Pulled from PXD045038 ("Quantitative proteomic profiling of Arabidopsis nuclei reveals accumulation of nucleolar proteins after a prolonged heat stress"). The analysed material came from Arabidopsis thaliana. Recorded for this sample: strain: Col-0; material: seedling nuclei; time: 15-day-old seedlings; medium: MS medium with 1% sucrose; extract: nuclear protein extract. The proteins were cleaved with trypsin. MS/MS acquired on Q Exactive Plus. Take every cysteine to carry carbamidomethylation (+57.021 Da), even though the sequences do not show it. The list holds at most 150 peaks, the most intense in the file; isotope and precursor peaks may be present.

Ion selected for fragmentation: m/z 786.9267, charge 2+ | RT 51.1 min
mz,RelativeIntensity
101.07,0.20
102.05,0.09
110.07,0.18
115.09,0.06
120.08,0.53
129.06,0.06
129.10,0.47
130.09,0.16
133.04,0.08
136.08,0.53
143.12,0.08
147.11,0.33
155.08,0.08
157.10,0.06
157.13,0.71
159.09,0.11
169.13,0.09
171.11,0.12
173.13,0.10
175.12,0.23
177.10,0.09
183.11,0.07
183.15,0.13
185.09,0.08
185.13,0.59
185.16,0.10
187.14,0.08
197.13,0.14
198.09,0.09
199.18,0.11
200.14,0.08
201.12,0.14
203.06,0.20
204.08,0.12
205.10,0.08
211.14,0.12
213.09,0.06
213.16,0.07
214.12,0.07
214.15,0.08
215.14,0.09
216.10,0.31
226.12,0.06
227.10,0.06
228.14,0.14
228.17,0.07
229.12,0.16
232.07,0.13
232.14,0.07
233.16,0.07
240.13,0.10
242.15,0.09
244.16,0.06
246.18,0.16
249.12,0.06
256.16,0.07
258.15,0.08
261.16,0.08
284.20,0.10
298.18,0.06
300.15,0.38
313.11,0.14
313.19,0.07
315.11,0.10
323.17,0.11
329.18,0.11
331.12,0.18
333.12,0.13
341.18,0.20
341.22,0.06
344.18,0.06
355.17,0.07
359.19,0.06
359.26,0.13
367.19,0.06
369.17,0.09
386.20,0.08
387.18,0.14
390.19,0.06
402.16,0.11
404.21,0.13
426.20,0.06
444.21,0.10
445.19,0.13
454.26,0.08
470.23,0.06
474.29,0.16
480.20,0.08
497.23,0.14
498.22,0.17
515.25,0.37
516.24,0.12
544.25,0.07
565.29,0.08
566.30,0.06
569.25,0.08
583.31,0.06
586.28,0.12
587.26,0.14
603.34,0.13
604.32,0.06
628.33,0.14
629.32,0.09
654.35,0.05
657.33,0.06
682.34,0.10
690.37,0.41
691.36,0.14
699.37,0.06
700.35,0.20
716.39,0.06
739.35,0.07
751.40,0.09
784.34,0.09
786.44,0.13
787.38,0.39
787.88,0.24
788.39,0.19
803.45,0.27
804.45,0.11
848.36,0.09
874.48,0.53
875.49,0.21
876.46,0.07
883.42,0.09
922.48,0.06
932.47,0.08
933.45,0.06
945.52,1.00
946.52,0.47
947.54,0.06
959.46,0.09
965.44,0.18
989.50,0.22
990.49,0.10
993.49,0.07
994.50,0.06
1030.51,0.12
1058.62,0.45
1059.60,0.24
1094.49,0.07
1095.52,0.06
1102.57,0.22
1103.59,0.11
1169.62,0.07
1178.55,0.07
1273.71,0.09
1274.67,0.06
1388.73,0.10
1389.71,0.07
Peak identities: [(945.52, "y(9)"), (157.13, "a(2)"), (185.13, "b(2)"), (874.48, "y(8)"), (129.10, "y(1)-H2O"), (1058.62, "y(10)"), (690.37, "y(6)"), (300.15, "b(3)"), (515.25, "b(5)"), (147.11, "y(1)"), (216.10, "SQ internal"), (803.45, "y(7)"), (101.07, "imm Q"), (203.06, "DS internal"), (331.12, "DSQ internal"), (498.22, "b(5)-NH3"), (246.18, "y(2)"), (130.09, "y(1)-NH3"), (474.29, "y(4)"), (229.12, "LD internal"), (201.12, "LS internal"), (313.11, "DSQ-H2O internal"), (628.33, "b(6)"), (497.23, "b(5)-H2O"), (387.18, "b(4)"), (445.19, "LSED internal"), (603.34, "y(5)"), (359.26, "y(3)"), (804.45, "y(7) M+1"), (329.18, "SQI internal"), (682.34, "b(7)-NH3"), (444.21, "LDSQ internal"), (173.13, "LS-CO internal"), (1388.73, "y(13)"), (185.16, "IV-CO internal"), (102.05, "imm E"), (198.09, "SQ-H2O internal"), (242.15, "QI internal"), (1273.71, "y(12)"), (369.17, "b(4)-H2O"), (751.40, "y(14)++"), (214.15, "QI-CO internal"), (183.11, "LS-H2O internal"), (213.16, "IV internal"), (313.19, "QIA internal"), (228.17, "y(2)-H2O"), (1169.62, "y(11)-NH3"), (699.37, "b(7)"), (359.19, "a(4)")]
Rank 1: ALDSQIAALSEDIVK
ID confidence: firm, 99%
Error: -1.1 ppm; Backbone bonds with an ion: 14 of 14; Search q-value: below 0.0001; Order not shown by the fragments: none